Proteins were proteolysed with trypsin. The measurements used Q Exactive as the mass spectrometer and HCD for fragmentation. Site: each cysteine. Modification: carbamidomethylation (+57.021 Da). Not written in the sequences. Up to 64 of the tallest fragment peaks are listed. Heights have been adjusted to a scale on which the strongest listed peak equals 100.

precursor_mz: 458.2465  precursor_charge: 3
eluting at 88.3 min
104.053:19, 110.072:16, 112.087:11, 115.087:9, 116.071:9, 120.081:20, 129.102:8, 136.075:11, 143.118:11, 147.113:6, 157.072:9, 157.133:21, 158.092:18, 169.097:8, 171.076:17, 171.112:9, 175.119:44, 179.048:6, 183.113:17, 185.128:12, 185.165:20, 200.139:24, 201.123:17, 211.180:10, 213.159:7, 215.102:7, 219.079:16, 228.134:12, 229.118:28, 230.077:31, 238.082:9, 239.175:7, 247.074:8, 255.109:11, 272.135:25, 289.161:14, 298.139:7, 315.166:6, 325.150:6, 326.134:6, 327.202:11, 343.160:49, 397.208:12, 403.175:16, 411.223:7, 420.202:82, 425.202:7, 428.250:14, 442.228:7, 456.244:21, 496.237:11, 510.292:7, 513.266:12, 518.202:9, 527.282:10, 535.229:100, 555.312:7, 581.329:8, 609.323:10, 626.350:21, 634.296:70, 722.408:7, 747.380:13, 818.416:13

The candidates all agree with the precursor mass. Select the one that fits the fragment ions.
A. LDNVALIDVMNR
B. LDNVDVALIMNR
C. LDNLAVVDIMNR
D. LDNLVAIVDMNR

Answer: D
Per candidate, the matched b and y ions number 10 for A, 6 for B, 9 for C and 12 for D.

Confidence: very high, 99%
Annotation:
mz,ion
104.05,M immonium
112.09,R-NH3 immonium
143.12,internal-VA-CO
157.13,internal-AI-CO
158.09,y1-NH3
171.11,internal-VA
175.12,y1
185.13,internal-AI
185.17,internal-LV-CO
200.14,internal-NL-CO
201.12,a2
213.16,internal-LV
215.10,internal-VD
219.08,internal-DM-CO
228.13,internal-NL
229.12,b2
230.08,internal-DN
247.07,internal-DM
272.14,y2-NH3
289.16,y2
315.17,a3
325.15,b3-H2O
326.13,b3-NH3
327.20,internal-NLV
343.16,b3
403.18,y3-NH3
420.20,y3
428.25,a4
442.23,internal-DNLV
456.24,b4
518.20,y4-NH3
535.23,y4
555.31,b5
609.32,b6-NH3
626.35,b6
634.30,y5
722.41,b7-NH3
747.38,y6
818.42,y7